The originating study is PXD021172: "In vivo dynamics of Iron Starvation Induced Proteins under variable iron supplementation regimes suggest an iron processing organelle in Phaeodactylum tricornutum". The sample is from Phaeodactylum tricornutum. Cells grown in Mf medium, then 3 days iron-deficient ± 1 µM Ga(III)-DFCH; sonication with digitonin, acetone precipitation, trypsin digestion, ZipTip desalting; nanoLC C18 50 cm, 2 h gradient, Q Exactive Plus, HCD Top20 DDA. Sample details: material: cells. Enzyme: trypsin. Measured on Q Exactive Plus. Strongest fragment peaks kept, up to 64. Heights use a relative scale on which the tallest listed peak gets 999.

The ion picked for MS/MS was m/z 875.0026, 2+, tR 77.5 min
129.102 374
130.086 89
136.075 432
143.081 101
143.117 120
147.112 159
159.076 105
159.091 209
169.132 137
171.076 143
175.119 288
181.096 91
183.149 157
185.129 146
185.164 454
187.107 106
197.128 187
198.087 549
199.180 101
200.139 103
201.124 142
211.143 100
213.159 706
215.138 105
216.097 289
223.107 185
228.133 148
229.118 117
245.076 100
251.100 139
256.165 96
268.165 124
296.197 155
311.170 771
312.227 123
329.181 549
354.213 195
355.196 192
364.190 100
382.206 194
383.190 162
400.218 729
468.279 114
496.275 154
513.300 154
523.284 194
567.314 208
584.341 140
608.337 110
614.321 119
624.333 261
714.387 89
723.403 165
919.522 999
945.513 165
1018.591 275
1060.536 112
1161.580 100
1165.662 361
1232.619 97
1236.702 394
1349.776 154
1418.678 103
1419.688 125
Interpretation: (cam)-GTLALAFVPVVTGTAFK
Conf.: possible
Next best: n/a
Explained peaks:
  919.522 y9
  311.170 b3-H2O
  400.218 b4
  329.181 b3
  198.087 b2-H2O
  1236.702 y12
  129.102 y1-H2O
  1165.662 y11
  216.097 b2
  1018.591 y10
  624.333 y6
  382.206 b4-H2O
  523.284 y5
  197.128 internal VP
  723.403 y7
  147.112 y1
  296.197 internal VPV
  513.300 b5
  1349.776 y13
  185.129 internal LA
  201.124 internal VT
  584.341 b6
  169.132 internal VP-CO
  215.138 internal TL
  159.076 internal TG
  256.165 internal ALA
  130.086 y1-NH3